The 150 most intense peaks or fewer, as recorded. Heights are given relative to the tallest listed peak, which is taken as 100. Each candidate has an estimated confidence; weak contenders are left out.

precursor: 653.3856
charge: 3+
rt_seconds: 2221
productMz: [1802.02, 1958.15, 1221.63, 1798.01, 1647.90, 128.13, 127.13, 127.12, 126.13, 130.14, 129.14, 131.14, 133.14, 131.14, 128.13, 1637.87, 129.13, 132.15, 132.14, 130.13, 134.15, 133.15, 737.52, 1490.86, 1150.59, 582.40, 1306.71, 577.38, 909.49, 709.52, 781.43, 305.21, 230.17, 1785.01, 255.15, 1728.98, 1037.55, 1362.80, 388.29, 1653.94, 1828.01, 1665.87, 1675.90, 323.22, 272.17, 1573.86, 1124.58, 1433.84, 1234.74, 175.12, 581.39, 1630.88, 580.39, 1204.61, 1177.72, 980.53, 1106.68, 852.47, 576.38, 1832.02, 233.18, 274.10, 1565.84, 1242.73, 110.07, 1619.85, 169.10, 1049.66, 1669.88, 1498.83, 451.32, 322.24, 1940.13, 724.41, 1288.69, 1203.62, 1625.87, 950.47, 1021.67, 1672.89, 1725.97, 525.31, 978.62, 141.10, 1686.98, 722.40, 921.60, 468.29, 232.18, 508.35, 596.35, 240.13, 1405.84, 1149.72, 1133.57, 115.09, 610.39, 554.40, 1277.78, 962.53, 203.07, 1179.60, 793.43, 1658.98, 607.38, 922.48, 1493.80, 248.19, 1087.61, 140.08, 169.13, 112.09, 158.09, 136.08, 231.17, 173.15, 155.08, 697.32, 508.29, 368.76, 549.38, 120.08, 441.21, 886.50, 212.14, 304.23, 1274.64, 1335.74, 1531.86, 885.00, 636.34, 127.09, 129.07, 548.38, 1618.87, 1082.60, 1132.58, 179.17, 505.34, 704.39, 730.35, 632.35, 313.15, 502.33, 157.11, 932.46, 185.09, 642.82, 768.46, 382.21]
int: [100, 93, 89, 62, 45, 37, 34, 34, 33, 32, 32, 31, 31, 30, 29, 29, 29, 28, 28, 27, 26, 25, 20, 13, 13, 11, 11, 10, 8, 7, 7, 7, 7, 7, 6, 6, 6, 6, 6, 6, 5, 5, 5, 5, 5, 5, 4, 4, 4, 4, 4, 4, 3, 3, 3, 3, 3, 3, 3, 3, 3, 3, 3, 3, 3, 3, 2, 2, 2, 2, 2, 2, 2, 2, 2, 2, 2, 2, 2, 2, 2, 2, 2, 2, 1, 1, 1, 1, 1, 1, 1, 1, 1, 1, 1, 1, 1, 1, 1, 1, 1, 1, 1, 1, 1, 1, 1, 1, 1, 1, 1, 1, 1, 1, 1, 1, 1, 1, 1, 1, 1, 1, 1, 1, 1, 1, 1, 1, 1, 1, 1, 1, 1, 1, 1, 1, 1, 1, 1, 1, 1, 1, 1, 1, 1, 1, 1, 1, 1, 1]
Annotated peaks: 175.12 [y1 +R], 272.17 [y2 +P], 468.29 [y4 +PV], 525.31 [y5 +G], 596.35 [y6 +A], 724.41 [y8 +AG], 781.43 [y9 +G], 852.47 [y10 +A], 909.49 [y11 +G], 980.53 [y12 +A], 1037.55 [y13 +G], 1124.58 [y14 +S], 1221.63 [y15 +P], 737.52 [b1 +[+304.2071]-K[+304.2071]], 921.60 [b3 +PS], 978.62 [b4 +G], 1049.66 [b5 +A], 1106.68 [b6 +G], 1177.72 [b7 +A], 1234.74 [b8 +G], 1362.80 [b10 +AG], 1433.84 [b11 +A], 1490.86 [b12 +G], 1686.98 [b14 +PV], 157.11 [y1-H2O], 158.09 [y1-NH3], 255.15 [y2-NH3], 508.29 [y5-NH3], 636.34 [y7-NH3], 1203.62 [y15-H2O], 1204.61 [y15-NH3], 709.52 [a1], 1021.67 [a5], 1149.72 [a7], 1405.84 [a11], 1658.98 [a14], 1958.15 [p], 313.15 [int. PSGA], 441.21 [int. PSGAGA], 112.09 [imm(R-NH3)], 305.21 [whole tag], 126.13 [reporter], 127.12 [reporter], 127.13 [reporter], 128.13 [reporter], 128.13 [reporter], 129.13 [reporter], 129.14 [reporter], 130.13 [reporter], 130.14 [reporter], 131.14 [reporter], 131.14 [reporter], 132.14 [reporter], 132.15 [reporter], 133.14 [reporter], 133.15 [reporter], 134.15 [reporter]
First choice: [+304.2071]-K[+304.2071]PSGAGAGAGAGPVPR, probability 99%
Modifications: a TMTpro tag on the N-terminus and a TMTpro tag on K1
Cleavages seen: 13 of 15
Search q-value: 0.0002
Protein: Tyrosine-protein kinase receptor (Alk, F1LRZ0)
Position in protein: 1458-1473
Protein's organism: Rattus norvegicus
Measured neutral mass: 1957.135 Da
Stretches of unproven order: A9-G10, P13-V14

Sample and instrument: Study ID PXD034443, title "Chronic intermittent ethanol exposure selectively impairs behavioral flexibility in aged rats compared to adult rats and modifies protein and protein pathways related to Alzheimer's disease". The sample was prepared from Rattus norvegicus. Conditions of this sample: material: hippocampus; time: young adult (8 weeks old at start); tmt mix: ethanol gavage and water gavage rats; fraction: 12. The proteins had been digested by trypsin. The instrument was Q Exactive HF.